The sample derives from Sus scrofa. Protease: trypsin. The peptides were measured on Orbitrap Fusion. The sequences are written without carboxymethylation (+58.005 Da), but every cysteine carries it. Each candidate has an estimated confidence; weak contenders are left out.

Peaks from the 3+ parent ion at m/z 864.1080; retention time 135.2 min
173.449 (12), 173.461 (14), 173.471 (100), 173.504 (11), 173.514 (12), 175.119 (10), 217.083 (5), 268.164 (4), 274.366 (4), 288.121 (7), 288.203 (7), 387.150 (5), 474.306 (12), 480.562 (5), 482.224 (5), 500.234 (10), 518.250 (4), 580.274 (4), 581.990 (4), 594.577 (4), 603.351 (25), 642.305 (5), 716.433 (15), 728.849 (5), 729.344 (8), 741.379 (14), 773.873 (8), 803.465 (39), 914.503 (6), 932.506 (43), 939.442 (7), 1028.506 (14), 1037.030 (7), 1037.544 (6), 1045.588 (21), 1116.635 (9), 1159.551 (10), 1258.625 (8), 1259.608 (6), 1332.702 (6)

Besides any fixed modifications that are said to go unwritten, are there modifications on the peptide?
No, there is none to report.

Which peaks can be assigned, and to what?
y1 = 175.119, y2 = 288.203, y4 = 474.306, y5 = 603.351, y6 = 716.433, y7 = 803.465, y8 = 932.506, y9 = 1045.588, y10 = 1116.635, y12 = 1332.702, y19++ = 1037.030, b5 = 518.250, b11 = 1159.551, b11++ = 580.274, b12 = 1258.625, y8-H2O = 914.503, y19-NH3++ = 1028.506, b4-H2O = 387.150, b5-H2O = 500.234, b14-H2O++ = 728.849, b14-NH3++ = 729.344, internal ES = 217.083, internal TDA = 288.121

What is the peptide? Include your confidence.
STESLPEKTDAVSEALESLESVLR
Reliability: almost certain, 99%
Alternative assignments: n/a

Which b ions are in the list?
b5, b11 and b12.

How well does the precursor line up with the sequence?
Theory gives m/z 864.1080; the error is then 0.0 ppm.

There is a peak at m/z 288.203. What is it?
That peak, m/z 288.203, is y2: the last 2 residues (LR), charge 1+.

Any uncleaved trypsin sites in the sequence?
Cleavage was missed after K8, for a total of 1.